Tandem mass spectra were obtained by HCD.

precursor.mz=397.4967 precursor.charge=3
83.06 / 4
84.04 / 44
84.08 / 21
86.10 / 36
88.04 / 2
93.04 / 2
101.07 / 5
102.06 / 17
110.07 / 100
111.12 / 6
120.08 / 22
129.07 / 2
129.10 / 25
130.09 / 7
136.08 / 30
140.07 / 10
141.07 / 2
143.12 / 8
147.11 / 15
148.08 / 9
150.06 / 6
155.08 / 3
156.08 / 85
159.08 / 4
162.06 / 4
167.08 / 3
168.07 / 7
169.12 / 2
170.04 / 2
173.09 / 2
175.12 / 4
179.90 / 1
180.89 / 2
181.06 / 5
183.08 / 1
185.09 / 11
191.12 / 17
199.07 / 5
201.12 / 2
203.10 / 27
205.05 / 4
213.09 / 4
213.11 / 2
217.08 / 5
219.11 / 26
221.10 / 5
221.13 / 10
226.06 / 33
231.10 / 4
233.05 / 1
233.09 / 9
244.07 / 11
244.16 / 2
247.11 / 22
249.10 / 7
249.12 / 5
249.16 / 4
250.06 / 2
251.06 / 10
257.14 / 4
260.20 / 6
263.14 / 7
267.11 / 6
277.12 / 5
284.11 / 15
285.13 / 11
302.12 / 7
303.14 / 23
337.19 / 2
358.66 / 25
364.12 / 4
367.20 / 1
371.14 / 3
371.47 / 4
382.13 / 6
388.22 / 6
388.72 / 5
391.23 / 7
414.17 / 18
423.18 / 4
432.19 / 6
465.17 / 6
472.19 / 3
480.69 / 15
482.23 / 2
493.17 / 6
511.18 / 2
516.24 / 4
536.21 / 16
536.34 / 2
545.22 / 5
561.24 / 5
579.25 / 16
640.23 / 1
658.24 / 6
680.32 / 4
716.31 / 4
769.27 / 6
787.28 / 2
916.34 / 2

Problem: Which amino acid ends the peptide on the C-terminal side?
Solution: Histidine (H).

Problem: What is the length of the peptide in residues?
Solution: Its length is 9 residues.

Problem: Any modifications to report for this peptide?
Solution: None.

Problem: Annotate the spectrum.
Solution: y1 +H = 156.08, y2 +F = 303.14, y3 +E = 432.19, y4 +F = 579.25, y5 +H = 716.31, y5 2+ = 358.66, y6 2+ +E = 423.18, y7 2+ +D = 480.69, y8 2+ +E = 545.22, b2 +TE = 231.10, y2-H2O = 285.13, y3-H2O = 414.17, y4-H2O = 561.24, y8-H2O 2+ = 536.21, b2-H2O = 213.09, b6-H2O 2+ = 371.14, a2 = 203.10, int DEH-H2O = 364.12, int DEH = 382.13, int EDEH = 511.18, imm. E-H2O = 84.04, imm. D = 88.04, imm. E = 102.06, imm. H = 110.07, imm. F = 120.08

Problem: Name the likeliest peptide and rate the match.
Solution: TEDEHFEFH
Confidence: 0.99